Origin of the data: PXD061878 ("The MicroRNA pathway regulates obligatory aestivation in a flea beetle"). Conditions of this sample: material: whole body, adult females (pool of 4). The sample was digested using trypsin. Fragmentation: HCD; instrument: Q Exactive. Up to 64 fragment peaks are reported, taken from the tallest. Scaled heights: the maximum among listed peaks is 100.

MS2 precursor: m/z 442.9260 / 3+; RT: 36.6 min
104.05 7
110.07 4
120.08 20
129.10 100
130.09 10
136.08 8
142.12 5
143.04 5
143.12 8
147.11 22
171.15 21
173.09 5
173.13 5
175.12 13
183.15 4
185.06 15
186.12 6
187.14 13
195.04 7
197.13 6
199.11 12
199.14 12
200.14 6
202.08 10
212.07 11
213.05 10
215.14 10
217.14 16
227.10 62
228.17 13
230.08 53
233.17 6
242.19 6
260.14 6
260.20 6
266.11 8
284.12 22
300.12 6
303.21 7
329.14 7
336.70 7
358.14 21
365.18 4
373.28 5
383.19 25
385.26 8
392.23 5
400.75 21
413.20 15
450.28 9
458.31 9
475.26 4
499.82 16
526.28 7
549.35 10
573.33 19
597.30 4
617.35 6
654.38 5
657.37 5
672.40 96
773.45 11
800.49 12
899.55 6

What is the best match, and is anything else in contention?
DNVVVKPSDLIK
Match probability: 0.99

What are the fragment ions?
y1-H2O = 129.10; y1-NH3 = 130.09; y1 = 147.11; y3^2 = 187.14; a2 = 202.08; b2-H2O = 212.07; b2-NH3 = 213.05; b2 = 230.08; y2-H2O = 242.19; y2 = 260.20; int. PSD = 300.12; b3 = 329.14; y6^2 = 336.70; y3 = 373.28; y7-NH3^2 = 392.23; y7^2 = 400.75; int. PSDL = 413.20; y8^2 = 450.28; y9^2 = 499.82; int. PSDLI = 526.28; y10^2 = 549.35; y6-H2O = 654.38; y6 = 672.40; y7 = 800.49; y8 = 899.55

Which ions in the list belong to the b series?
b2 and b3.